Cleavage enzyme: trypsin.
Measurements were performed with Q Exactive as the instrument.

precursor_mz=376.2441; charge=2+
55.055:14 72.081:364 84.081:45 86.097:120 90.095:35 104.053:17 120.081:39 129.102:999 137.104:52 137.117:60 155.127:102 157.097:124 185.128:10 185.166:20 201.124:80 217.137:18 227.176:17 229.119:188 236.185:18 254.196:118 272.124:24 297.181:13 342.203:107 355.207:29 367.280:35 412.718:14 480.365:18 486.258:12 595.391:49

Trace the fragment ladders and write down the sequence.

With m/z 376.2441 and charge 2+, the precursor has a neutral mass of 750.474 Da.

Reading from the C-terminal end, the y series starts at water plus a proton (19.018):
y1 155.127: +136.109 = K(+8.01)
y2 254.196: +99.069 = V
y3 367.280: +113.084 = L/I
y4 480.365: +113.085 = L/I
y5 595.391: +115.026 = D
Interval from the last y ion to the full peptide (MH+): 156.09 = perhaps R, or G + V (order unknown)

Stepping through the b ions from the N-terminus, beginning from a proton (1.007):
b? 157.097: +156.090 = perhaps R, or G + V (order unknown)
b? 272.124: +115.027 = D

Putting the steps together: [156.090]DLLVK(+8.01). This is not a full sequence. Leu and Ile weigh the same, so both are written L.

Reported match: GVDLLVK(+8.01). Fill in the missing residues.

Gap 156.090 -> GV (156.090)
Whole peptide: calculated 750.473 Da, measured 750.474.

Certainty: 99%
Fragment ions:
72.08,immonium V
86.10,immonium L/I
129.10,a2
137.12,y1-H2O
155.13,y1
157.10,b2
201.12,internal DL-CO
227.18,internal LL
229.12,internal DL
236.19,y2-H2O
254.20,y2
272.12,b3
342.20,internal DLL
367.28,y3
480.37,y4
595.39,y5